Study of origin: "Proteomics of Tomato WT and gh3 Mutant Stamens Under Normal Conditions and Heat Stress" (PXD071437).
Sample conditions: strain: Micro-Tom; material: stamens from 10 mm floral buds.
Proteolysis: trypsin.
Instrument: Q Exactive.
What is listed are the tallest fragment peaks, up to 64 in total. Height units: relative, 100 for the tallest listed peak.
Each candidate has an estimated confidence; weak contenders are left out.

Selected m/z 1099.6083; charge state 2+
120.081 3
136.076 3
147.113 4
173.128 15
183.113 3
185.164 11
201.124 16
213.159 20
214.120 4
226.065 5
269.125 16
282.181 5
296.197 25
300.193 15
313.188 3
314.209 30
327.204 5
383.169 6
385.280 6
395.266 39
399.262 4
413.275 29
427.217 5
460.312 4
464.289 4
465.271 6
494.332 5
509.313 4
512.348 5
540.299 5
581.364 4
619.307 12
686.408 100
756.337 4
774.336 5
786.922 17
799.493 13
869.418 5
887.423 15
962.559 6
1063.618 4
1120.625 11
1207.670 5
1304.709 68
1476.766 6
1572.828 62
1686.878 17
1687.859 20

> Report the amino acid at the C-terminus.
Residue: lysine (K).

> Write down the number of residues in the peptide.
Length: 21 residues.

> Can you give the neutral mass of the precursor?
2197.202 Da, the result of (m/z minus 1.00728) times 2.

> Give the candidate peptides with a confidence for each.
LVTVVNPGNPSGTYIPESLLK, 99%

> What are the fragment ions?
ion	m/z
Y immonium	136.076
y1	147.113
int(VT-CO)	173.128
int(VT-H2O)	183.113
a2	185.164
int(VT)	201.124
b2	213.159
int(VN)	214.120
int(NPG)	269.125
int(VTV-H2O)	282.181
b3-H2O	296.197
int(VTV)	300.193
int(VVN)	313.188
b3	314.209
int(NPGN)	383.169
a4	385.280
b4-H2O	395.266
int(VTVV)	399.262
b4	413.275
int(IPES)	427.217
y4	460.312
b5-H2O	494.332
b5	512.348
int(PSGTYI)	619.307
y6	686.408
y15^2	786.922
y7	799.493
y8	962.559
y9	1063.618
y10	1120.625
y11	1207.670
y12	1304.709
y15	1572.828
y16	1686.878

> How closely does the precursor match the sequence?
Expected m/z 1099.6070; deviation +1.2 ppm.

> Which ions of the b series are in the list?
b2, b3, b4 and b5.

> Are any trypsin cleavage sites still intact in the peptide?
None were missed.

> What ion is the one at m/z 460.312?
m/z 460.312, ion y4, the last 4 residues (SLLK), charge 1+.